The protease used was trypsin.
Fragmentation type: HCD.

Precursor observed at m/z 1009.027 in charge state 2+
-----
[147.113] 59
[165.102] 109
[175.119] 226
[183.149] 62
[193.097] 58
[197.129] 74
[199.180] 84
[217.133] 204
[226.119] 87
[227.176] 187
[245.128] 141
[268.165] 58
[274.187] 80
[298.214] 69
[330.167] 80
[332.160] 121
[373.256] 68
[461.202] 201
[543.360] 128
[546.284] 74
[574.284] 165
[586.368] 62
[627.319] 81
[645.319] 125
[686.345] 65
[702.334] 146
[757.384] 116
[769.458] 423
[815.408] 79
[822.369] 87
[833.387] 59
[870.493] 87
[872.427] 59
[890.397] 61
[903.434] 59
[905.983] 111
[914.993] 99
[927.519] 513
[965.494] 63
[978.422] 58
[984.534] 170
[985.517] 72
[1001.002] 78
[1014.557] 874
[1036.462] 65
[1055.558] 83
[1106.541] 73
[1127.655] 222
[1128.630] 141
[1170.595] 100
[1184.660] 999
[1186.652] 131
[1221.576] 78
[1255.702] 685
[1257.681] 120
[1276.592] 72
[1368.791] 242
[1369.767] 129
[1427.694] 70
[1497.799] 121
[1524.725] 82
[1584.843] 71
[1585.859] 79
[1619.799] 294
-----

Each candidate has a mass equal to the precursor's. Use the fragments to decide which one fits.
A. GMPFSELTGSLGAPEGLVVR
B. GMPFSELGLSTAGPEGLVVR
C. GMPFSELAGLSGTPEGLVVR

C, namely GMPFSELAGLSGTPEGLVVR. Matched b and y ions per candidate: 10 for A, 10 for B and 17 for C.

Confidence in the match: confident
What each peak is: [(175.12, "y(1)"), (217.13, "PF-28 internal"), (245.13, "PF internal"), (274.19, "y(2)"), (330.17, "SEL internal"), (332.16, "PFS internal"), (373.26, "y(3)"), (461.20, "PFSE internal"), (543.36, "y(5)"), (574.28, "PFSEL internal"), (645.32, "PFSELA internal"), (769.46, "y(7)"), (833.39, "b(8)"), (870.49, "y(8)"), (890.40, "b(9)"), (905.98, "y(18)-18^2"), (914.99, "y(18)^2"), (927.52, "y(9)"), (1014.56, "y(10)"), (1127.66, "y(11)"), (1184.66, "y(12)"), (1255.70, "y(13)"), (1368.79, "y(14)"), (1497.80, "y(15)"), (1584.84, "y(16)"), (1585.86, "y(16) isotope")]